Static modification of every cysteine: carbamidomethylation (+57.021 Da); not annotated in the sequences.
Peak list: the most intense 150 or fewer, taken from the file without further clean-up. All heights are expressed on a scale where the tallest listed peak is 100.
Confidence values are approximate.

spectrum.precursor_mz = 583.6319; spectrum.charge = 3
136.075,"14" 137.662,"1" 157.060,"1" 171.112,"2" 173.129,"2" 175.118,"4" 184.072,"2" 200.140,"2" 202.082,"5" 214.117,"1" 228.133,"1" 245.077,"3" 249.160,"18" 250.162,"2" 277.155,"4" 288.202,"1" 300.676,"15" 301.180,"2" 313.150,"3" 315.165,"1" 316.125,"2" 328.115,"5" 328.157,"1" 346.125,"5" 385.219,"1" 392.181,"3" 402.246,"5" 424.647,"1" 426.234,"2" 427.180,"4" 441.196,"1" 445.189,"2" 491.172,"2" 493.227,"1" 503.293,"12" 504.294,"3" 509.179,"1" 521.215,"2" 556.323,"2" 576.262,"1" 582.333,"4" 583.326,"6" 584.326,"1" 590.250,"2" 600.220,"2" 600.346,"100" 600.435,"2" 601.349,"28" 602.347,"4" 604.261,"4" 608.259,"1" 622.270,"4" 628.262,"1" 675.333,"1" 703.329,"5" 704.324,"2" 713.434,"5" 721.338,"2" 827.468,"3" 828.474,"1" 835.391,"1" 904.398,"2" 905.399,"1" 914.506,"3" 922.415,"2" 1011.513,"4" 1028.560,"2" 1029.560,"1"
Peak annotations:
- immonium Y, 136.075
- y1, 175.118
- int NS-H2O, 184.072
- int NI-CO, 200.140
- int NS, 202.082
- int VN, 214.117
- int NI, 228.133
- int DE, 245.077
- a2, 249.160
- a2 13C, 250.162
- b2, 277.155
- y2, 288.202
- y5++, 300.676
- y5++ 13C, 301.180
- int PTN, 313.150
- int TVN, 315.165
- int NSN, 316.125
- int DET-H2O, 328.115
- int DET, 346.125
- y3-NH3, 385.219
- b3, 392.181
- y3, 402.246
- int NIPT, 426.234
- y4, 503.293
- y4 13C, 504.294
- y5, 600.346
- y5 13C, 601.349
- y5 13C2, 602.347
- b5-H2O, 604.261
- b5, 622.270
- b6-H2O, 703.329
- y6, 713.434
- b6, 721.338
- y7, 827.468
- y7 13C, 828.474
- b7, 835.391
- b8-H2O, 904.398
- b8-H2O 13C, 905.399
- y8, 914.506
- b8, 922.415
- y9-NH3, 1011.513
ID: YIDETVNSNIPTNLR
Confidence: very strong
Other candidates: none
Modified residues: none | Molecular formula: C75H121N21O27 | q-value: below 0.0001 | Taxon: Homo sapiens | Measured neutral mass: 1747.874 Da | Specificity: one end was not made by the enzyme | Order taken from the database: Y1-I2, E4-T5

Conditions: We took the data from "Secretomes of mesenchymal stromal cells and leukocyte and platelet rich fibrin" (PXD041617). The material is from Homo sapiens. Sample conditions: material: L-PRF conditioned medium; extract: conditioned medium, 3 kDa ultrafiltration. Proteins were proteolysed with trypsin. The peptide ions were fragmented by HCD; the mass spectrometer was LTQ Orbitrap Elite.